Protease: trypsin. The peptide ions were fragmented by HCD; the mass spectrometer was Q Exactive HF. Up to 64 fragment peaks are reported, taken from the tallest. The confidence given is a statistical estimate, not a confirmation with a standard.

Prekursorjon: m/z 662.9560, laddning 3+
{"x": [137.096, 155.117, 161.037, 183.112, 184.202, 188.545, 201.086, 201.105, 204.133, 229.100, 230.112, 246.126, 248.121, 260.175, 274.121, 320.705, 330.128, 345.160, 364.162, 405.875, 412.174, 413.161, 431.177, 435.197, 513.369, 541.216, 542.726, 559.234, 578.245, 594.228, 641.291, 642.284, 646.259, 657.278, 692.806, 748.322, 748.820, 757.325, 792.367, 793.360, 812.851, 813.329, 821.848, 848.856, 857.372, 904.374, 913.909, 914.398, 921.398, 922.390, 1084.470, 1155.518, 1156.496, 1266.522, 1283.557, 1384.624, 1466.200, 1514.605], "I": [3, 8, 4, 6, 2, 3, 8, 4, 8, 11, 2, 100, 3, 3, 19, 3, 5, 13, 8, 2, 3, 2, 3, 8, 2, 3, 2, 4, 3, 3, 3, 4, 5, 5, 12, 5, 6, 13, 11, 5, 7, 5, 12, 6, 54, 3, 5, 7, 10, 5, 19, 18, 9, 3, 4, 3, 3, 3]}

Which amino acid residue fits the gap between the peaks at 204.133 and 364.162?
A residue mass of 160.031, that of cysteine (C) with carbamidomethylation, matches the observed gap of 160.029.

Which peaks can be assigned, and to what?
204.133  y2 +GK
364.162  y3 +C[+57.0215]
435.197  y4 +A
792.367  y7 +KND
921.398  y8 +E
1084.470  y9 +Y
1155.518  y10 +A
578.245  y10^2+
1283.557  y11 +Q
642.284  y11^2+
1384.624  y12 +T
692.806  y12^2+
757.325  y13^2+ +E
821.848  y14^2+ +E
857.372  y15^2+ +A
913.909  y16^2+ +L
274.121  b2 +C[+57.0215]L
345.160  b3 +A
646.259  y6-H2O
904.374  y8-NH3
1266.522  y11-NH3
748.322  y13-H2O^2+
748.820  y13-NH3^2+
812.851  y14-H2O^2+
813.329  y14-NH3^2+
848.856  y15-NH3^2+
246.126  a2
657.278  precursor-NH3^3+
201.086  int. AE
230.112  int. TQ
330.128  int. AEE
431.177  int. AEET

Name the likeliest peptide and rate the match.
C[+57.0215]LAEETQAYEKNDAC[+57.0215]GK
Estimated confidence: 99%
Could also be: none close

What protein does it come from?
Mucin-2 (Fcgbp, E9Q9C6, Mus musculus), residues 2214 to 2230.

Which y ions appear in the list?
y2, y3, y4, y7, y8, y9, y10, y11, y12, y13, y14, y15 and y16.

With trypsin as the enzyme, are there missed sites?
Number missed: 1, directly after K11.